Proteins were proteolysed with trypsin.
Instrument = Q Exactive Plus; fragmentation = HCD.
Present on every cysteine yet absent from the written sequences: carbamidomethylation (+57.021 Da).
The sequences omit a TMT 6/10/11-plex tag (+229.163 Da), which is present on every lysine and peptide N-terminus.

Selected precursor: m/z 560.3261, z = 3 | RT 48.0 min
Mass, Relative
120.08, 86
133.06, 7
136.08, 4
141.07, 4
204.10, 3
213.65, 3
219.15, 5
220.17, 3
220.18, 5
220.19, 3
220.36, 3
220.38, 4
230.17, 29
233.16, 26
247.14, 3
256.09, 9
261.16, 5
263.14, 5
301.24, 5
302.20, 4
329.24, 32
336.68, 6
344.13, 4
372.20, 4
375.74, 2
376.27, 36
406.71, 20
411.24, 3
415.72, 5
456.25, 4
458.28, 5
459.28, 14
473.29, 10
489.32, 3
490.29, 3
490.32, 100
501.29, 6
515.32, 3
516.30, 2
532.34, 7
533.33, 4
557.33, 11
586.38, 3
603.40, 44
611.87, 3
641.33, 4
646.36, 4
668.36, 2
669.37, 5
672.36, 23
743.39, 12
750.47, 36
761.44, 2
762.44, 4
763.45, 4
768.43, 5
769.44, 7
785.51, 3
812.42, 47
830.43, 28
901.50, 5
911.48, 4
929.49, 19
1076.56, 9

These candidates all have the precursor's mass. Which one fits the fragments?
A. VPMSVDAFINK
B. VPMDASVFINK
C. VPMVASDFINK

It is B, VPMDASVFINK.

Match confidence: near certain, 99%
Assignments:
immonium F 120.08
internal VF-CO 219.15
tag ion 230.17
internal FI-CO 233.16
internal VF 247.14
internal FI 261.16
a1 301.24
y3 2+ 302.20
b1 329.24
internal PMD 344.13
y4 2+ 375.74
y1 376.27
y2-NH3 473.29
y2 490.32
b3 557.33
y3-NH3 586.38
y3 603.40
b4 672.36
b5 743.39
y4 750.47
b6-H2O 812.42
b6 830.43
a7 901.50
b7-H2O 911.48
b7 929.49
b8 1076.56